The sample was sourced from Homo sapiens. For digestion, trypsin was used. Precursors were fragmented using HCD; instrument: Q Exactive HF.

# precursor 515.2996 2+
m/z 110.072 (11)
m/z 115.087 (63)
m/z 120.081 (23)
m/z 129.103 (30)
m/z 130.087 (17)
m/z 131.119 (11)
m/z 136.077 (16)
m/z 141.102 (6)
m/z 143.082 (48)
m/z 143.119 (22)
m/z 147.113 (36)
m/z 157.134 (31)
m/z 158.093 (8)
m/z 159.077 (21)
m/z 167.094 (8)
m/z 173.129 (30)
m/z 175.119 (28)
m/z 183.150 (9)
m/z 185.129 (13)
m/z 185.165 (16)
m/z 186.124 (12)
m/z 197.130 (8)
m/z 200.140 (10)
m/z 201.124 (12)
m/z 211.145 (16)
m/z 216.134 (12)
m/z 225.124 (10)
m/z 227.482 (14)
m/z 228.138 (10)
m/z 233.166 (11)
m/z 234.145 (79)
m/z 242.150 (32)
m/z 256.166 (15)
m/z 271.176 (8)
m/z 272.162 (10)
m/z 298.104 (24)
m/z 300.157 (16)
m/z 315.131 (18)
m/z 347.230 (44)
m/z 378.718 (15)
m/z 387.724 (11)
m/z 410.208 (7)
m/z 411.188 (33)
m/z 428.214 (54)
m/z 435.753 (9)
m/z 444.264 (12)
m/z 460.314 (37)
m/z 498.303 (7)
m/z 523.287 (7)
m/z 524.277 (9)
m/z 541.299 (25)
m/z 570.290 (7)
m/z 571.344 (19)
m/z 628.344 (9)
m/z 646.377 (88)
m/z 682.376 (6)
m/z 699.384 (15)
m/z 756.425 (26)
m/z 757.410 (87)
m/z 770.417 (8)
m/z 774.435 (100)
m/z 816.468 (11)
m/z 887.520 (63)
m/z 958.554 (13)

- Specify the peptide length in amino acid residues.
  9 residues long.

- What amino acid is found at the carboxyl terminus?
  Residue: lysine (K).

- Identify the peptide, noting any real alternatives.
  AALQE(cam)LLSK [probable, 90%]

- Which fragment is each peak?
  774.435: y6 | 646.377: y5 | 757.410: y6-NH3 | 234.145: y2 | 887.520: y7 | 115.087: a2 | 428.214: int(LQE(cam)) | 143.082: b2 | 347.230: y3 | 460.314: y4 | 147.113: y1 | 242.150: int(LQ) | 157.134: int(AL-CO) | 173.129: int(LS-CO) | 129.103: y1-H2O | 756.425: y6-H2O | 541.299: int(LQE(cam)L) | 315.131: int(QE(cam)) | 130.087: y1-NH3 | 300.157: int(E(cam)L) | 378.718: y6-H2O(2+) | 256.166: b3 | 958.554: y8 | 185.129: int(AL) | 201.124: int(LS) | 444.264: y7(2+) | 216.134: y2-H2O | 387.724: y6(2+) | 272.162: int(E(cam)L-CO) | 435.753: y7-NH3(2+) | 570.290: b5

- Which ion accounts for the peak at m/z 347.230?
  The ion observed at m/z 347.230 is y3. It represents the last 3 residues (LSK), charge 1+.